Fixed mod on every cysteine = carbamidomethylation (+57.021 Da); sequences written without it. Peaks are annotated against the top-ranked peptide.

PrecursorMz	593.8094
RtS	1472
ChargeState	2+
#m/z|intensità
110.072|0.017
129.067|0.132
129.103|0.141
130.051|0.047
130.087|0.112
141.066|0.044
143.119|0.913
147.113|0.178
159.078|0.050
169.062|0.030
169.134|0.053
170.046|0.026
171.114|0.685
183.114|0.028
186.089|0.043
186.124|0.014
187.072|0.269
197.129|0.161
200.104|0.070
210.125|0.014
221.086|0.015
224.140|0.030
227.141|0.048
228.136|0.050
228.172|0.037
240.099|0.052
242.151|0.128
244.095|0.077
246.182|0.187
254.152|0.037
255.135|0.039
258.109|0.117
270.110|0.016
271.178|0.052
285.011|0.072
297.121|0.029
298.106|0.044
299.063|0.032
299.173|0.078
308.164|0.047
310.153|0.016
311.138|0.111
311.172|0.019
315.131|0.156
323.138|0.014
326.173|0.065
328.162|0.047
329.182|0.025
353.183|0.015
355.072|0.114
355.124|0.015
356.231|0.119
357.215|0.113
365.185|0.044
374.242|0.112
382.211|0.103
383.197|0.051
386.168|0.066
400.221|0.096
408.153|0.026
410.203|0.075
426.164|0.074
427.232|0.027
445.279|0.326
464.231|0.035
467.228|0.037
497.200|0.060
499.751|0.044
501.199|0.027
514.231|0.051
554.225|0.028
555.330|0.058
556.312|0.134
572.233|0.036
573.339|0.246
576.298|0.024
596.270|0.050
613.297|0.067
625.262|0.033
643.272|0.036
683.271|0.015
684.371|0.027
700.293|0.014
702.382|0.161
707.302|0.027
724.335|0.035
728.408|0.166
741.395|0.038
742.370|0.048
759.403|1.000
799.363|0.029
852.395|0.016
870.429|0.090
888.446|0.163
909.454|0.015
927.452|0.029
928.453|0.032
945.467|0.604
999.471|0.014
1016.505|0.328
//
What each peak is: 147.11 is y1 +K, 246.18 is y2 +V, 374.24 is y3 +Q, 445.28 is y4 +A, 573.34 is y5 +Q, 702.38 is y6 +E, 759.40 is y7 +G, 888.45 is y8 +E, 945.47 is y9 +G, 1016.51 is y10 +A, 171.11 is b2 +GL, 242.15 is b3 +A, 299.17 is b4 +G, 129.10 is y1-H2O, 130.09 is y1-NH3, 228.17 is y2-H2O, 356.23 is y3-H2O, 357.22 is y3-NH3, 556.31 is y5-NH3, 684.37 is y6-H2O, 741.40 is y7-H2O, 742.37 is y7-NH3, 870.43 is y8-H2O, 927.45 is y9-H2O, 464.23 is y9-H2O++, 999.47 is y10-NH3, 499.75 is y10-H2O++, 224.14 is b3-H2O, 410.20 is b5-H2O, 467.23 is b6-H2O, 596.27 is b7-H2O, 724.34 is b8-H2O, 143.12 is a2, 271.18 is a4, 129.07 is int AG, 159.08 is int GE-CO, 169.06 is int GE-H2O, 187.07 is int GE, 200.10 is int QA, 228.14 is int QV, 240.10 is int EQ-H2O, 244.10 is int GEG, 258.11 is int EQ, 297.12 is int GEQ-H2O, 315.13 is int GEQ, 328.16 is int QAQ, 386.17 is int GEQA, 427.23 is int QAQV, 928.45 is y9-H2O M+1
Candidates, best first:
1) GLAGEGEQAQVK	0.99
Mods: none
Formula: C49H83N15O19
Theoretical neutral mass: 1185.5990 Da
Matched intensity: 77%
Backbone bonds with an ion: 10 of 11
Protein match: Transcription factor E4F1 (E4F1, Q66K89)
Species: Homo sapiens
Residues the ladder does not order: G1-L2

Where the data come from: The sample was taken from Homo sapiens. Fragmentation technique: HCD.